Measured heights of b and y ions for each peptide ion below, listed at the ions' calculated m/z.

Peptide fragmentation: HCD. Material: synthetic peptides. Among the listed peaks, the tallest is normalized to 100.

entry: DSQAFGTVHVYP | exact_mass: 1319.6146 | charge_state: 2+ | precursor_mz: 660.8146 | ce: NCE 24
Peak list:
    116.0706 / 99 <y1+>
    203.0663 / 11 <b2+>
    279.1339 / 30 <y2+>
    331.1248 / 44 <b3+>
    402.1619 / 100 <b4+>
    472.2170 / 7 <b9++>
    515.2612 / 15 <y4+>
    521.7513 / 13 <b10++>
    549.2303 / 29 <b5+>
    559.7851 / 11 <y10++>
    603.2829 / 11 <b11++>
    606.2518 / 4 <b6+>
    614.3297 / 7 <y5+>
    707.2995 / 2 <b7+>
    715.3774 / 9 <y6+>
    772.3988 / 84 <y7+>
    806.3679 / 3 <b8+>
    919.4672 / 87 <y8+>
    990.5043 / 65 <y9+>
    1042.4952 / 40 <b10+>
    1118.5629 / 3 <y10+>
    1205.5586 / 74 <b11+>

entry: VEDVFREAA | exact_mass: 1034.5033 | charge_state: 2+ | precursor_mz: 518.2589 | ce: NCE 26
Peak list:
    161.0921 / 2 <y2+>
    229.1183 / 38 <b2+>
    344.1452 / 19 <b3+>
    438.2165 / 3 <b7++>
    443.2137 / 3 <b4+>
    446.2358 / 6 <y4+>
    473.7351 / 3 <b8++>
    593.3042 / 30 <y5+>
    692.3726 / 16 <y6+>
    746.3832 / 2 <b6+>
    807.3995 / 100 <y7+>
    875.4258 / 4 <b7+>
    936.4421 / 27 <y8+>
    946.4629 / 3 <b8+>

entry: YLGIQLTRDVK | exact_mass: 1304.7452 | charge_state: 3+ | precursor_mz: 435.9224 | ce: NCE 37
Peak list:
    147.1128 / 87 <y1+>
    246.1812 / 100 <y2+>
    277.1547 / 15 <b2+>
    334.1761 / 7 <b3+>
    361.2082 / 8 <y3+>
    430.2534 / 9 <y7++>
    486.7955 / 5 <y8++>
    515.3062 / 10 <y9++>
    517.3093 / 14 <y4+>
    571.8482 / 3 <y10++>
    618.3569 / 57 <y5+>
    731.4410 / 92 <y6+>
    859.4996 / 79 <y7+>
    972.5837 / 3 <y8+>
    1029.6051 / 9 <y9+>

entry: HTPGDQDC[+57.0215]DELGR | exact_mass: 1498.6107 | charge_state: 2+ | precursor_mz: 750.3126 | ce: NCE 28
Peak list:
    232.1404 / 1 <y2+>
    239.1139 / 67 <b2+>
    345.2245 / 3 <y3+>
    474.2671 / 6 <y4+>
    508.2150 / 2 <b5+>
    631.2593 / 34 <y11++>
    681.7831 / 15 <y12++>
    749.3246 / 8 <y6+>
    864.3516 / 3 <y7+>
    992.4102 / 8 <y8+>
    1107.4371 / 2 <y9+>
    1155.4008 / 1 <b10+>
    1164.4586 / 5 <y10+>
    1261.5114 / 100 <y11+>
    1362.5591 / 5 <y12+>

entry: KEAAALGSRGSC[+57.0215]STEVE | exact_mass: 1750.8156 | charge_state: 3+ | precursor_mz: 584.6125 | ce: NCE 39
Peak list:
    148.0604 / 100 <y1+>
    247.1288 / 32 <y2+>
    258.1448 / 13 <b2+>
    329.1819 / 8 <b3+>
    400.2191 / 8 <b4+>
    471.2562 / 25 <b5+>
    514.7778 / 9 <b11++>
    584.3402 / 20 <b6+>
    594.7932 / 17 <b12++>
    638.3091 / 8 <b13++>
    688.8330 / 11 <b14++>
    753.3543 / 9 <b15++>

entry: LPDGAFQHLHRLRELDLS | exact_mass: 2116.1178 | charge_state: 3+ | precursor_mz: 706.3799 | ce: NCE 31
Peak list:
    211.1441 / 18 <b2+>
    219.1339 / 7 <y2+>
    326.1711 / 7 <b3+>
    383.1925 / 2 <b4+>
    569.8200 / 7 <y9++>
    626.3621 / 7 <y10++>
    694.8915 / 13 <y11++>
    758.9208 / 13 <y12++>
    832.4550 / 29 <y13++>
    867.9736 / 11 <y14++>
    896.4843 / 69 <y15++>
    950.0028 / 4 <b16++>
    953.9977 / 100 <y16++>
    1002.5241 / 51 <y17++>